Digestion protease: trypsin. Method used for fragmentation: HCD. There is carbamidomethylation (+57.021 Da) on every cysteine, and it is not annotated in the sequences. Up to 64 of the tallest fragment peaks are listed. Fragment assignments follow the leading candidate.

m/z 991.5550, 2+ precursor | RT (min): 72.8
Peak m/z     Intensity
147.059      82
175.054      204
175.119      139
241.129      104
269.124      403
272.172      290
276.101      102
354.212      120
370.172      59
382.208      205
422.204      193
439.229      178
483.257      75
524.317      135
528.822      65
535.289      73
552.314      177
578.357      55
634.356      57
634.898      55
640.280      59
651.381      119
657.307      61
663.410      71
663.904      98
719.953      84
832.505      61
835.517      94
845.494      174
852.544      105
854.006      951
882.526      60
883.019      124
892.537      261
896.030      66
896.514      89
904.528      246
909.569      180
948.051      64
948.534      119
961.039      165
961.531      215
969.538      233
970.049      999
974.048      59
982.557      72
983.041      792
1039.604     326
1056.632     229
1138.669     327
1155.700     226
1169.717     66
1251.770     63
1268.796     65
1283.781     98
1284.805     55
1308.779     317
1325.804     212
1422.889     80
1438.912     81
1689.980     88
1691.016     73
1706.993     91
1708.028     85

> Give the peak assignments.
y16^2 (854.006) | p-NH3^2 (983.041) | int PGN (269.124) | y10-NH3 (1138.669) | y9-NH3 (1039.604) | y12-NH3 (1308.779) | y2 (272.172) | y8-NH3 (892.537) | y17^2 (904.528) | y9 (1056.632) | y10 (1155.700) | y12 (1325.804) | int PGNL (382.208) | b1 (175.054) | y8 (909.569) | int PGNLG (439.229) | int PGNLGI (552.314) | y16-NH3^2 (845.494) | y1 (175.119) | y7 (852.544) | b2 (276.101) | y7-NH3 (835.517) | y16 (1706.993) | y16-NH3 (1689.980) | y13^2 (719.953) | a1 (147.059) | y13 (1438.912) | p-H2O^2 (982.557) | y12^2 (663.410) | y17-NH3^2 (896.030) | y9^2 (528.822) | y11 (1268.796) | y11-NH3 (1251.770) | b6 (657.307) | b6-NH3 (640.280) | int TPGN (370.172) | y10^2 (578.357) | y11^2 (634.898)

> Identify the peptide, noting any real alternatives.
[Carbamyl]-MTPGNLGIVFGPTLLRPR (99%)

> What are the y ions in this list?
y1, y2, y7, y8, y9, y10, y11, y12, y13, y16 and y17.

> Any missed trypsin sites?
No site was missed.

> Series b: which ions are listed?
b1, b2 and b6.

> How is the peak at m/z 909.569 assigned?
The ion y8 accounts for m/z 909.569: the last 8 residues (GPTLLRPR), charge 1+.